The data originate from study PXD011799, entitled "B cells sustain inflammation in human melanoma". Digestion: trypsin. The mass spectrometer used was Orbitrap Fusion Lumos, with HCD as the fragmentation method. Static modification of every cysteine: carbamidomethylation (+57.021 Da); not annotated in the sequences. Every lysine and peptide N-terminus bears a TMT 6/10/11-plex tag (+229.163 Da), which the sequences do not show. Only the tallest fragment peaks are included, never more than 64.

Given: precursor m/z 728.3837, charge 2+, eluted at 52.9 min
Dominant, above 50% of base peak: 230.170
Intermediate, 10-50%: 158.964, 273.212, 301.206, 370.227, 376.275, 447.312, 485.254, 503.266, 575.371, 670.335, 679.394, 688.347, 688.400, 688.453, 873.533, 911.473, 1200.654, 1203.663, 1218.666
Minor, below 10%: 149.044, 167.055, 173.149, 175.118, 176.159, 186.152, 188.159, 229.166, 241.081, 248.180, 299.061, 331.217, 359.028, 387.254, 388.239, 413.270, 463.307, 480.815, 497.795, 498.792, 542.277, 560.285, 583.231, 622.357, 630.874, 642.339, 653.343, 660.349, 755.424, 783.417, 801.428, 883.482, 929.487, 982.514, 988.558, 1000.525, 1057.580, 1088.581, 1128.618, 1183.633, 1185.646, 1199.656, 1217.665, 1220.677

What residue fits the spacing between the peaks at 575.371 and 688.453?
The distance between the peaks is 113.082, which fits the residue mass of leucine or isoleucine (L/I), 113.084.

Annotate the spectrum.
376.275 is y1, 447.312 is y2, 575.371 is y3, 688.453 is y4, 873.533 is y6, 988.558 is y7, 301.206 is b1, 583.231 is b3, 1057.580 is y8-H3PO4, 370.227 is b2-H3PO4, 485.254 is b3-H3PO4, 542.277 is b4-H3PO4, 670.335 is b5-H3PO4, 783.417 is b6-H3PO4, 911.473 is b7-H3PO4, 982.514 is b8-H3PO4, 273.212 is a1, 679.394 is prec-H3PO4++, 230.170 is intact tag

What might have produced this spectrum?
AS[+79.9663]DGQLQAK, 0.99